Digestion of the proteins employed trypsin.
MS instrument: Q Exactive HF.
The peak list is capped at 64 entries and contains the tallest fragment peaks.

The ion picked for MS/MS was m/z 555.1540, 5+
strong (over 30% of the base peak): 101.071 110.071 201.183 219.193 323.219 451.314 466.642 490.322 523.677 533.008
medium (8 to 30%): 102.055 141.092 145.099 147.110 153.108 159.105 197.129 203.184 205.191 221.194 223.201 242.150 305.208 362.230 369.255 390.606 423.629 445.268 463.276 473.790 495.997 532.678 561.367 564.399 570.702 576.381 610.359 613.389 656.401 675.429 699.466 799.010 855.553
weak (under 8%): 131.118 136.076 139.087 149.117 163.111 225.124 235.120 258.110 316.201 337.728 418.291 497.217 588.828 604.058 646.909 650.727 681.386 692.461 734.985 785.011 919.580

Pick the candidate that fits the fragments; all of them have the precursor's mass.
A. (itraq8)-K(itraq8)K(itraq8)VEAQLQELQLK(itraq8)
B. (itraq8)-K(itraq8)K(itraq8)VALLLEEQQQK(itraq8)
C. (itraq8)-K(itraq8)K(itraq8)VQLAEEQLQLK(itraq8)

Result: A, (itraq8)-K(itraq8)K(itraq8)VEAQLQELQLK(itraq8). For the b and y ions, the match counts are 17 for A, 4 for B and 9 for C.

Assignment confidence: near certain, 99%
Annotated peaks:
451.314  y1+
564.399  y2+
692.461  y3+
369.255  b1++
390.606  b2+++
423.629  b3+++
699.466  b4++
466.642  b4+++
734.985  b5++
490.322  b5+++
799.010  b6++
533.008  b6+++
855.553  b7++
570.702  b7+++
919.580  b8++
613.389  b8+++
656.401  b9+++
675.429  y3-NH3+
242.150  internal-QL
101.071  imm(Q)
102.055  imm(E)
305.208  cleaved tag